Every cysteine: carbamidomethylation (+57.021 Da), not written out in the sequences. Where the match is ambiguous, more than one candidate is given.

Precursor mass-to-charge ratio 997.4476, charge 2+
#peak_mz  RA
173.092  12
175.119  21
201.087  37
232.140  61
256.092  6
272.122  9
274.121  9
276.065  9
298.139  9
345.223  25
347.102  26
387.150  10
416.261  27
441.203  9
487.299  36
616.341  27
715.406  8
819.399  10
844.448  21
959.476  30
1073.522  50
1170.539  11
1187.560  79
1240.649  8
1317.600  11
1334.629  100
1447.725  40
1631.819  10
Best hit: AEADCLFNNDEVEAAIGR (99%)
Elemental formula: C82H128N24O32S
Monoisotopic mass: 1992.8847 Da
Precursor mass error: -2.0 ppm
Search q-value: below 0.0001
Organism: Pseudomonas aeruginosa
Order taken from the database: A1-E2
Peak identities:
m/z 173.092: a2
m/z 175.119: y1
m/z 201.087: b2
m/z 232.140: y2
m/z 272.122: b3
m/z 274.121: internal-CL
m/z 276.065: internal-DC
m/z 345.223: y3
m/z 347.102: internal-ADC
m/z 387.150: b4
m/z 416.261: y4
m/z 487.299: y5
m/z 616.341: y6
m/z 715.406: y7
m/z 844.448: y8
m/z 959.476: y9
m/z 1073.522: y10
m/z 1170.539: y11-NH3
m/z 1187.560: y11
m/z 1317.600: y12-NH3
m/z 1334.629: y12
m/z 1447.725: y13

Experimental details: The analysed material came from Pseudomonas aeruginosa PAO1. The sample: material: cells; medium: M9 minimal medium; time: 16 h (mid-log phase). enzyme=trypsin. Instrument: Q Exactive.